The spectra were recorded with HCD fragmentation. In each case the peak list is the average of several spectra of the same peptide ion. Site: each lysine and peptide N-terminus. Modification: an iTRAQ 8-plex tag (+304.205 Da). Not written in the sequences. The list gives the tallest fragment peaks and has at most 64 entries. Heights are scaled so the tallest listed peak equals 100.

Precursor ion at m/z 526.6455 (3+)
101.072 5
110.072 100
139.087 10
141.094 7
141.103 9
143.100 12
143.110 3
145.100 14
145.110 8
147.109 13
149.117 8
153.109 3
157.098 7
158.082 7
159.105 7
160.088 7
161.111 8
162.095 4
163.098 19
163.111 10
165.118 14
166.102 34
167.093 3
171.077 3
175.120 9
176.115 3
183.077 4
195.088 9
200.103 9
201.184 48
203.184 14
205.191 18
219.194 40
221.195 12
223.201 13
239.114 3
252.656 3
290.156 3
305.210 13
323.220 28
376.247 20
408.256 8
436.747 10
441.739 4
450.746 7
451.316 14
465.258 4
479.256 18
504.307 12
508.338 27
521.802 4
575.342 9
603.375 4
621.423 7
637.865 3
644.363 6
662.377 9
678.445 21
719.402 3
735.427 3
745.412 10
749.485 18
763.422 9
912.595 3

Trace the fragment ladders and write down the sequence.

The precursor at m/z 526.6455 with charge 3+ has a neutral mass of 1576.915 Da.

In the y series, reading runs from the C-terminus and begins at water plus a proton (19.018):
y1 451.316: +432.298 = K(+304.21)
y2 508.338: +57.022 = G
y3 621.423: +113.085 = L/I
y4 678.445: +57.022 = G
From the final y ion to the whole peptide (MH+): 899.48 = a gap, left open

The b ions, taken from the N-terminus, build up from a proton (1.007):
b1 376.247: +375.240 = A with the terminal +304.21
b2 504.307: +128.060 = Q
b3 575.342: +71.035 = A
b4 662.377: +87.035 = S
b5 763.422: +101.045 = T

From b 763.422, y 678.445 and the neutral mass: 137.06 = H

Assigned peptide AQASTHGIGK, theoretical mass 1576.915 Da. The ladders do not distinguish L from I.

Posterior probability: 99%
Explained peaks: 101.07 = imm. Q | 110.07 = imm. H | 305.21 = cleaved tag | 376.25 = b1 | 408.26 = y5^2 | 441.74 = b6-H2O^2 | 450.75 = b6^2 | 451.32 = y1 | 479.26 = b7^2 | 504.31 = b2 | 508.34 = y2 | 575.34 = b3 | 621.42 = y3 | 644.36 = b4-H2O | 662.38 = b4 | 678.45 = y4 | 735.43 = a5 | 745.41 = b5-H2O | 763.42 = b5